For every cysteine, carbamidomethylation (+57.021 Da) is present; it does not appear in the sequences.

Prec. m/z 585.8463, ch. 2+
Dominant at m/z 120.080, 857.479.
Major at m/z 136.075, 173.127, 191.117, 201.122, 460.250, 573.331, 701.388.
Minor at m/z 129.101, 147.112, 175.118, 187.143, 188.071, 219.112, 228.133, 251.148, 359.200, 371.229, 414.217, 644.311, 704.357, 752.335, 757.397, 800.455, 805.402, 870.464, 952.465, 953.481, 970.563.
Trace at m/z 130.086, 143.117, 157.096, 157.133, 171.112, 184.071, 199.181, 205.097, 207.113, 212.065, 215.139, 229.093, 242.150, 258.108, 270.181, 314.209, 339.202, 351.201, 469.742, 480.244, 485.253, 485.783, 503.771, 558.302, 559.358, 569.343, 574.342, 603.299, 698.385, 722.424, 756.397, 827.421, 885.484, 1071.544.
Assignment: SLIGVQITPSR
P(correct): 0.99
Share of listed intensity explained: 51%; Cleavages seen: 8 of 10; Source protein: PPM-type phosphatase domain-containing protein (ppm-1.d, Q95XK4); Location: 529-539; Precursor neutral mass: 1169.678 Da; Stretches of unproven order: S1-L2, P9-S10
Labelled peaks: 129.10 [GV-CO internal]; 143.12 [IG-CO internal]; 157.10 [GV internal]; 171.11 [IG internal]; 173.13 [a(2)]; 175.12 [y(1)]; 187.14 [IT-CO internal]; 201.12 [b(2)]; 215.14 [IT internal]; 228.13 [VQ internal]; 242.15 [QI internal]; 270.18 [IGV internal]; 314.21 [b(3)]; 351.20 [y(6)++]; 359.20 [y(3)]; 371.23 [b(4)]; 460.25 [y(4)]; 485.78 [y(9)++]; 573.33 [y(5)]; 701.39 [y(6)]; 800.46 [y(7)]; 857.48 [y(8)]; 970.56 [y(9)]

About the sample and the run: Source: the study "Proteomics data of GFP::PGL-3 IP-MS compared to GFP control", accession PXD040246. organism=Caenorhabditis elegans. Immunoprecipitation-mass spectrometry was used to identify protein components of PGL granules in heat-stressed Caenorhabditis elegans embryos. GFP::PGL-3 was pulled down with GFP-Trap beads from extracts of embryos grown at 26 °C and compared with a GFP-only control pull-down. Sample details: material: embryos; treatment: heat stress (26 °C); extract: GFP-Trap immunoprecipitation. Digestion of the proteins employed trypsin. Instrument: Orbitrap Exploris 480; fragmentation: HCD.